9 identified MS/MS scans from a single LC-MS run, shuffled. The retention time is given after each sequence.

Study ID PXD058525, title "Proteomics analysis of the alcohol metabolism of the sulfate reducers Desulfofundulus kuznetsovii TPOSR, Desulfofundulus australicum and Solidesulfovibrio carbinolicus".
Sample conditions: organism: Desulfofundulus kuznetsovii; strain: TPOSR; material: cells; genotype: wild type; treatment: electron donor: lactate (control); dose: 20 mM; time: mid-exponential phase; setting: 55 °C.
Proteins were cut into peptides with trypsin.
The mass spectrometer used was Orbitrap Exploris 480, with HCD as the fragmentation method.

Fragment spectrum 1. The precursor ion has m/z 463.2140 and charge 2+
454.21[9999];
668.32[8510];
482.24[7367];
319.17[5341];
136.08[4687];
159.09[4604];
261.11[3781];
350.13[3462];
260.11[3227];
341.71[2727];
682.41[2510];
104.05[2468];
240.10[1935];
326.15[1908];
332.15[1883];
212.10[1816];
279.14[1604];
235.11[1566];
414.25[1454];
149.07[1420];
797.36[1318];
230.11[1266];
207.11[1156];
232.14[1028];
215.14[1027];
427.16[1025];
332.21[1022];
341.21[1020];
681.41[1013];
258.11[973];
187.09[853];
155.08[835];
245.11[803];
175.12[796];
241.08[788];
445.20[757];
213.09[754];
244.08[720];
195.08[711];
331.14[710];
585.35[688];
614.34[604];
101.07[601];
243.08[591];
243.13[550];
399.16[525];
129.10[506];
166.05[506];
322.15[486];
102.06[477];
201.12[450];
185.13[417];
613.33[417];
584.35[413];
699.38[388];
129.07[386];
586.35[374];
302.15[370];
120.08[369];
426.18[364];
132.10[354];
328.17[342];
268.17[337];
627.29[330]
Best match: QEWYSGR (secure)
Assignments: a1 = 101.07 | E immonium = 102.06 | Y immonium = 136.08 | W immonium = 159.09 | y1 = 175.12 | a2 = 230.11 | y2 = 232.14 | b2-H2O = 240.10 | b2-NH3 = 241.08 | b2 = 258.11 | y3-NH3 = 302.15 | y3 = 319.17 | y5-NH3²⁺ = 326.15 | b3-H2O = 426.18 | b3-NH3 = 427.16 | p-H2O²⁺ = 454.21 | y4 = 482.24 | y5 = 668.32 | y6 = 797.36
Elution time: 12.9 minutes

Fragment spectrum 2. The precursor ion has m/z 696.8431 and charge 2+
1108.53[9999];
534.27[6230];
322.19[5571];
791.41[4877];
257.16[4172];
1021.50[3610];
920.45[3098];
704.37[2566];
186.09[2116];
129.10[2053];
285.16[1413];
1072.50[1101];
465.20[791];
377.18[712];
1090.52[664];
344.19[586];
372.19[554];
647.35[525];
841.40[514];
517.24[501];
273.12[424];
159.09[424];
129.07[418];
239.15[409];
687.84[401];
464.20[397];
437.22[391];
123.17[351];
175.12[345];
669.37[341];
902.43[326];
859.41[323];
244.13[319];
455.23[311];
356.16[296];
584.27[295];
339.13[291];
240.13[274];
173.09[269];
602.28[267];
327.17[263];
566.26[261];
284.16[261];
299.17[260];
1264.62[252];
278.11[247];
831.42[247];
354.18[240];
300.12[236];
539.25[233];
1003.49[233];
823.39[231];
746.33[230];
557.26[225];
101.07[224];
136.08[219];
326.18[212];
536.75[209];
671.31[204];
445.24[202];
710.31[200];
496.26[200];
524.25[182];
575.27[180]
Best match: GAGVSTESGIPDFR (secure)
Assignments: a2 = 101.07 | b2 = 129.07 | y1 = 175.12 | b3 = 186.09 | GVS internal = 244.13 | a4 = 257.16 | b4 = 285.16 | y2 = 322.19 | a5 = 344.19 | b5-H2O = 354.18 | b5 = 372.19 | y3 = 437.22 | b6-H2O = 455.23 | y4-NH3 = 517.24 | y4 = 534.27 | b7-H2O = 584.27 | b7 = 602.28 | y5 = 647.35 | b8-H2O = 671.31 | p-H2O²⁺ = 687.84 | y6 = 704.37 | b9 = 746.33 | y7 = 791.41 | a10 = 831.42 | b10-H2O = 841.40 | b10 = 859.41 | y8-H2O = 902.43 | y8 = 920.45 | y9-H2O = 1003.49 | y9 = 1021.50 | y10-H2O = 1090.52 | y10 = 1108.53 | y12 = 1264.62
Elution time: 22.0 minutes

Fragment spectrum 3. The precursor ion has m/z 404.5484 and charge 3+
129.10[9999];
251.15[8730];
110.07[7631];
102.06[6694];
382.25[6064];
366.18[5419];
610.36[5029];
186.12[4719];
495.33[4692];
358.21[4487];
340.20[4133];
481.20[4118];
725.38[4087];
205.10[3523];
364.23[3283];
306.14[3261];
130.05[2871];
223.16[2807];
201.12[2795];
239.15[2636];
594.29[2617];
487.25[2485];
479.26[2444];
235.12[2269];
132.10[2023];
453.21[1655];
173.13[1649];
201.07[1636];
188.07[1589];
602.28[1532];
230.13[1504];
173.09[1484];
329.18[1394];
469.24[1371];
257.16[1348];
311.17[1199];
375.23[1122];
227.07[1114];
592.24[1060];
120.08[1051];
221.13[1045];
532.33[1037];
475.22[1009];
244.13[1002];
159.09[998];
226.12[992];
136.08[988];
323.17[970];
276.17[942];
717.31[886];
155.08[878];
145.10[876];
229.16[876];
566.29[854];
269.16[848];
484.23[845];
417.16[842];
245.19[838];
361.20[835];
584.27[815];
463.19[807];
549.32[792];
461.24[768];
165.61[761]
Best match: GKATEDDLHLL (secure)
Assignments: E immonium = 102.06 | H immonium = 110.07 | b3-H2O²⁺ = 120.08 | y1 = 132.10 | AT-CO internal = 145.10 | AT-H2O internal = 155.08 | AT internal = 173.09 | b2 = 186.12 | LH-CO internal = 223.16 | b5-H2O²⁺ = 235.12 | b3-H2O = 239.15 | b5²⁺ = 244.13 | y2 = 245.19 | LH internal = 251.15 | b3 = 257.16 | b4-H2O = 340.20 | b4 = 358.21 | y3-H2O = 364.23 | DLH internal = 366.18 | y3 = 382.25 | ATED internal = 417.16 | b5-H2O = 469.24 | b9-H2O²⁺ = 475.22 | DLHL internal = 479.26 | DDLH internal = 481.20 | b9²⁺ = 484.23 | b5 = 487.25 | y4 = 495.33 | b6-H2O = 584.27 | b6 = 602.28 | y5 = 610.36 | b7 = 717.31 | y6 = 725.38
Elution time: 19.1 minutes

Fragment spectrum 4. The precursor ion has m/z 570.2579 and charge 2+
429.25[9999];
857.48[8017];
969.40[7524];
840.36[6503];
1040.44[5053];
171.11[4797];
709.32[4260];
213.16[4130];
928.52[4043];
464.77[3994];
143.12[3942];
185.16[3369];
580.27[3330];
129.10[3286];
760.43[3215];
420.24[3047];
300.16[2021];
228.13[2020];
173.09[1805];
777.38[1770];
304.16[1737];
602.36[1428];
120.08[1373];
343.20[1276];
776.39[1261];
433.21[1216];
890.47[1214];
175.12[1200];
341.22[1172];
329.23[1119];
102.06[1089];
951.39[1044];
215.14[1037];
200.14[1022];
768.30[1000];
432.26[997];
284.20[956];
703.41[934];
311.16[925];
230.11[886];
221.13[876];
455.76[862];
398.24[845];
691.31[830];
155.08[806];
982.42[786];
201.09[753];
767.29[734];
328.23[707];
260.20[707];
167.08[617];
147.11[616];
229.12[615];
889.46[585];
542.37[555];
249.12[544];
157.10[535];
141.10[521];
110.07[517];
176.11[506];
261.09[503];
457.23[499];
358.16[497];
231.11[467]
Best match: VAEMEFEER (secure)
Assignments: E immonium = 102.06 | F immonium = 120.08 | a2 = 143.12 | b2 = 171.11 | y1 = 175.12 | b3 = 300.16 | y2 = 304.16 | y3 = 433.21 | y4 = 580.27 | y5-H2O = 691.31 | y5 = 709.32 | y6 = 840.36 | y7-H2O = 951.39 | y7 = 969.40 | y8 = 1040.44
Elution time: 16.2 minutes

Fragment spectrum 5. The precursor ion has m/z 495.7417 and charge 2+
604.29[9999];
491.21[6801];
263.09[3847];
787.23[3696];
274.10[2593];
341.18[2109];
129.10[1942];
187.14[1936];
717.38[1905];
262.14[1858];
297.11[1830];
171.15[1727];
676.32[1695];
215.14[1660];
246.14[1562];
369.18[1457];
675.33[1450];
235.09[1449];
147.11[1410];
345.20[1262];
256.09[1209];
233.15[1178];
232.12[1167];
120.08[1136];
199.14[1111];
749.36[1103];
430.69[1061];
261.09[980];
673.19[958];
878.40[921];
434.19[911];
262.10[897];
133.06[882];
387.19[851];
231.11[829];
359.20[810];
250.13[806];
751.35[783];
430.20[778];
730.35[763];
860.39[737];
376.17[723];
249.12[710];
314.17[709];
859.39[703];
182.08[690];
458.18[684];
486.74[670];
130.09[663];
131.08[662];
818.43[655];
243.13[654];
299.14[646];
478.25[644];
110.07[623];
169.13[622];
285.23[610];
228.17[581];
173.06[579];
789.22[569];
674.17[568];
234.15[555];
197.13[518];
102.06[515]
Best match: GDTILGGDDK (secure)
Assignments: y1-H2O = 129.10 | y1-NH3 = 130.09 | y1 = 147.11 | b2 = 173.06 | b3-H2O = 256.09 | y2 = 262.14 | b3 = 274.10 | y7²⁺ = 359.20 | b4-H2O = 369.18 | b4 = 387.19 | y4 = 434.19 | y5 = 491.21 | y6 = 604.29 | y7 = 717.38 | y8 = 818.43
Elution time: 11.2 minutes

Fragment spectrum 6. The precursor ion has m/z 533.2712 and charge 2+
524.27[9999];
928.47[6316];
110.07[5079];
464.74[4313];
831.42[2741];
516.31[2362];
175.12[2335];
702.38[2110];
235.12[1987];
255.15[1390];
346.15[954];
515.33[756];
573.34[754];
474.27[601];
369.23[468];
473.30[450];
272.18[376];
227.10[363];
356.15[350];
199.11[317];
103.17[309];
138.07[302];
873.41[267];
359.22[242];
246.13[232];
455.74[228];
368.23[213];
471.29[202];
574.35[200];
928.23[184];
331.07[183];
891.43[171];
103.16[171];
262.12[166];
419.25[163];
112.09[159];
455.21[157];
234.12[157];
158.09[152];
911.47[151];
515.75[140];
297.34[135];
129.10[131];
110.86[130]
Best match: HPEEVGLER (secure)
Assignments: H immonium = 110.07 | R-NH3 immonium = 112.09 | y1-NH3 = 158.09 | y1 = 175.12 | PE-CO internal = 199.11 | PE internal = 227.10 | b2 = 235.12 | b3-H2O = 346.15 | PEE internal = 356.15 | PEEV internal = 455.21 | y8-H2O²⁺ = 455.74 | y8²⁺ = 464.74 | y4 = 474.27 | p-H2O²⁺ = 524.27 | y5 = 573.34 | y6 = 702.38 | y7 = 831.42 | b8-H2O = 873.41 | b8 = 891.43 | y8 = 928.47
Elution time: 7.3 minutes

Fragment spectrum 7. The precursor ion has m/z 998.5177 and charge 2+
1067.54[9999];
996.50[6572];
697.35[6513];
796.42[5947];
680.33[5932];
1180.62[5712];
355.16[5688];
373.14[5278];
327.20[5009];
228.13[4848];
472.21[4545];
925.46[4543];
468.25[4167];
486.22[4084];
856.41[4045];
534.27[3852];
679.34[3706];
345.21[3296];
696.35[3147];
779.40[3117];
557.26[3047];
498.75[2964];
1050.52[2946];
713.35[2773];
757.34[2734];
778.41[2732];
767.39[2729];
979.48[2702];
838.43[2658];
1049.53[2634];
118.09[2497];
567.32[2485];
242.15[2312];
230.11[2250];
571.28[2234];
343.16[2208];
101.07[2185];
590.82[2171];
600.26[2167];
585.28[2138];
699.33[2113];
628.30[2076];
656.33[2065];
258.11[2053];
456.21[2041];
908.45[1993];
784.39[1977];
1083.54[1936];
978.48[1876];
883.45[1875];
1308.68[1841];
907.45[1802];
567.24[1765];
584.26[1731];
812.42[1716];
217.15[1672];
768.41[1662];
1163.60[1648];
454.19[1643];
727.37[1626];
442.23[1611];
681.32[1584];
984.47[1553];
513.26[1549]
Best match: QTPEQIVEAALQEDVQVV (secure)
Assignments: a1 = 101.07 | y1 = 118.09 | y2 = 217.15 | VQ internal = 228.13 | b2 = 230.11 | QI internal = 242.15 | EQ internal = 258.11 | y3-H2O = 327.20 | DVQ internal = 343.16 | y3 = 345.21 | PEQ internal = 355.16 | QED internal = 373.14 | ALQE internal = 442.23 | b4 = 456.21 | PEQI internal = 468.25 | QEDV internal = 472.21 | LQED internal = 486.22 | PEQIV internal = 567.32 | b5 = 584.26 | b6-H2O = 679.34 | b6-NH3 = 680.33 | PEQIVE internal = 696.35 | b6 = 697.35 | b7-H2O = 778.41 | b7 = 796.42 | b8-H2O = 907.45 | b8-H2O isotope = 908.45 | b8 = 925.46 | b9-NH3 = 979.48 | b9 = 996.50 | b10-H2O = 1049.53 | b10 = 1067.54 | b11-NH3 = 1163.60 | b11 = 1180.62 | b12 = 1308.68
Elution time: 54.0 minutes

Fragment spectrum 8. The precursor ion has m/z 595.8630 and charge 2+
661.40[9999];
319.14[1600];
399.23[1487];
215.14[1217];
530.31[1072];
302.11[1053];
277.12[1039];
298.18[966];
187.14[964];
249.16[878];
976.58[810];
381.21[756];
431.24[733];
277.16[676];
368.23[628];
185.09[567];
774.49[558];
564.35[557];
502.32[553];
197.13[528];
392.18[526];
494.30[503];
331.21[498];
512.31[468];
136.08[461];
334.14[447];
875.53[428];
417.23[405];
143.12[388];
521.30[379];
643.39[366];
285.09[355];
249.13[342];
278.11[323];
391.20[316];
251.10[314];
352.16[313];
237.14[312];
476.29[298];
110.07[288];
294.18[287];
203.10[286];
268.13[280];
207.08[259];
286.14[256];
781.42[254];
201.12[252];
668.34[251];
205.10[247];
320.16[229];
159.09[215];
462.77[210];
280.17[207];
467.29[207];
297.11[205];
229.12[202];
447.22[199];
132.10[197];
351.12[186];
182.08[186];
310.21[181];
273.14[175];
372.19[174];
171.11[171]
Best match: LTTTLPPVHVI (secure)
Assignments: H immonium = 110.07 | y1 = 132.10 | TT-H2O internal = 185.09 | a2 = 187.14 | b2-H2O = 197.13 | TT internal = 203.10 | b2 = 215.14 | VH internal = 237.14 | PPV internal = 294.18 | b3-H2O = 298.18 | y6²⁺ = 331.21 | y3 = 368.23 | b4-H2O = 399.23 | b4 = 417.23 | PPVH internal = 431.24 | y4 = 467.29 | b5-H2O = 512.31 | b10-H2O²⁺ = 521.30 | PPVHV internal = 530.31 | y5 = 564.35 | y6 = 661.40 | y7 = 774.49 | y8 = 875.53 | y9 = 976.58
Elution time: 28.1 minutes

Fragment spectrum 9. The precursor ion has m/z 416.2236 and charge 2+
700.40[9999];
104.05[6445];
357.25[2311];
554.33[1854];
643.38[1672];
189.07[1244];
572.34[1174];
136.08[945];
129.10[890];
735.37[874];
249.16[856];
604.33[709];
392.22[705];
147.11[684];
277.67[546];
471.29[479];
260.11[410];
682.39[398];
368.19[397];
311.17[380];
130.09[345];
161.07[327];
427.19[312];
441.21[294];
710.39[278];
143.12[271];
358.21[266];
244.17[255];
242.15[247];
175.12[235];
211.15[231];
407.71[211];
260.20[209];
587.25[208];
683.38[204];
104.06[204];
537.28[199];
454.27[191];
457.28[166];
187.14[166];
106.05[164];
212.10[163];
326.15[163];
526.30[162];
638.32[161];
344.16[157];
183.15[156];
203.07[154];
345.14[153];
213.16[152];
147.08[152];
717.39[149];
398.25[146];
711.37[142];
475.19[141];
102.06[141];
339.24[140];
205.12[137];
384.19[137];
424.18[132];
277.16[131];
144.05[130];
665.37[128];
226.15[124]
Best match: MGATNPLK (secure)
Assignments: M immonium = 104.05 | y1-H2O = 129.10 | y1-NH3 = 130.09 | y1 = 147.11 | a2 = 161.07 | PL-CO internal = 183.15 | b2 = 189.07 | PL internal = 211.15 | NP internal = 212.10 | b3 = 260.11 | y2 = 260.20 | y5-H2O²⁺ = 277.67 | y3-H2O = 339.24 | GATN internal = 344.16 | y3 = 357.25 | ATNP internal = 384.19 | p-NH3²⁺ = 407.71 | y4-NH3 = 454.27 | y4 = 471.29 | b5 = 475.19 | y5-H2O = 554.33 | y5 = 572.34 | y6 = 643.38 | y7-H2O = 682.39 | y7-NH3 = 683.38 | y7 = 700.40
Elution time: 9.3 minutes